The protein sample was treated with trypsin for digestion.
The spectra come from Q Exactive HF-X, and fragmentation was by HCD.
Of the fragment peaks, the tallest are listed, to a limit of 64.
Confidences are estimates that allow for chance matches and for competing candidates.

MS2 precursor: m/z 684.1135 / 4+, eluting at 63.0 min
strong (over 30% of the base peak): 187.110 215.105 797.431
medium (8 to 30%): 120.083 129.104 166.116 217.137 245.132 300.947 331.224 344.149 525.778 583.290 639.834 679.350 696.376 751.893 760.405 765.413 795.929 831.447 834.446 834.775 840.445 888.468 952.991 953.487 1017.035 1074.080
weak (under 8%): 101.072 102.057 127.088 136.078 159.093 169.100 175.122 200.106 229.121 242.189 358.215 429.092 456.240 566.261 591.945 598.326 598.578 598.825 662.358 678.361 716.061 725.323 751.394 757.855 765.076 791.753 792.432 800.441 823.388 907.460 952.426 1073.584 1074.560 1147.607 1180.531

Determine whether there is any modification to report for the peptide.
Negative.

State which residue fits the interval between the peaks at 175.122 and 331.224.
The step is 156.102; arginine (R) has residue mass 156.101 and matches it.

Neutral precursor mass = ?
Using (m/z − 1.00728) × 4, the mass is 2732.425 Da.

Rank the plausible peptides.
DVEPFLKENAAQIIDYVVENDRR 0.99

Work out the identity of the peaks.
175.122: y1 | 331.224: y2 | 166.116: y2^2 | 525.778: y8^2 | 583.290: y9^2 | 639.834: y10^2 | 696.376: y11^2 | 760.405: y12^2 | 795.929: y13^2 | 831.447: y14^2 | 888.468: y15^2 | 952.991: y16^2 | 1017.035: y17^2 | 678.361: y17^3 | 1073.584: y18^2 | 716.061: y18^3 | 765.076: y19^3 | 797.431: y20^3 | 598.326: y20^4 | 840.445: y21^3 | 215.105: b2 | 344.149: b3 | 751.394: y12-H2O^2 | 751.893: y12-NH3^2 | 187.110: a2 | 200.106: AQ internal | 217.137: PF-CO internal | 229.121: VE internal | 242.189: LK internal | 245.132: PF internal | 358.215: PFL internal | 101.072: imm. Q | 102.057: imm. E | 120.083: imm. F | 136.078: imm. Y | 598.578: y20^4 iso1 | 598.825: y20^4 iso2 | 765.413: y19^3 iso1 | 953.487: y16^2 iso1 | 1074.080: y18^2 iso1